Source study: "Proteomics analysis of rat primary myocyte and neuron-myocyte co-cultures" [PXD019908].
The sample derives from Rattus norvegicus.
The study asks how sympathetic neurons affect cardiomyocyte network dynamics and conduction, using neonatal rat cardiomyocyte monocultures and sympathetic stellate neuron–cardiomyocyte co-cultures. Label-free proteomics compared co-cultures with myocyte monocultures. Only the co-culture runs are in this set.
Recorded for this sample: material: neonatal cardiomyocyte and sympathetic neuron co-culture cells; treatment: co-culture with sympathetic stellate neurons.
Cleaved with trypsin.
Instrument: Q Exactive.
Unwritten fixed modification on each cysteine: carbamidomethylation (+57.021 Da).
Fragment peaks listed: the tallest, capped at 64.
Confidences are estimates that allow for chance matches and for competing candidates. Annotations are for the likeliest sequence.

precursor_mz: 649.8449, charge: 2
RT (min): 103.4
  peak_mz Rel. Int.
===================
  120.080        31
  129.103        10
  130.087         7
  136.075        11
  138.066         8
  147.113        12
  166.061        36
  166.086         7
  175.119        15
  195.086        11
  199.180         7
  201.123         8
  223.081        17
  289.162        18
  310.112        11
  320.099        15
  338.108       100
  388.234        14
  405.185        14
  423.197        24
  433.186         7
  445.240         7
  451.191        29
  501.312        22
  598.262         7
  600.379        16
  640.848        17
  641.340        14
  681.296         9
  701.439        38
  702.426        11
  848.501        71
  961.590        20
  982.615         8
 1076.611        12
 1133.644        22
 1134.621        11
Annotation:
y1 +R	175.119
y3 +GG	289.162
y4 +V	388.234
y5 +L	501.312
y6 +V	600.379
y7 +T	701.439
y8 +F	848.501
y9 +I	961.590
y10 +D	1076.611
y11 +G	1133.644
b1 +[Formyl]-H	166.061
b2 +G	223.081
b3 +D	338.108
b4 +I	451.191
b5 +F	598.262
b3-H2O	320.099
b4-H2O	433.186
b6-H2O	681.296
a1	138.066
a2	195.086
a3	310.112
a4	423.197
precursor-H2O++	640.848
precursor-NH3++	641.340
int. TV	201.123
immonium F	120.080
Leading candidate: [Formyl]-HGDIFTVLVGGR
Probability correct: 90%
Modifications: formylation on the N-terminus | Formula: C58H91N17O17 | Matched intensity: 85% | Order not fixed by the main ion series: none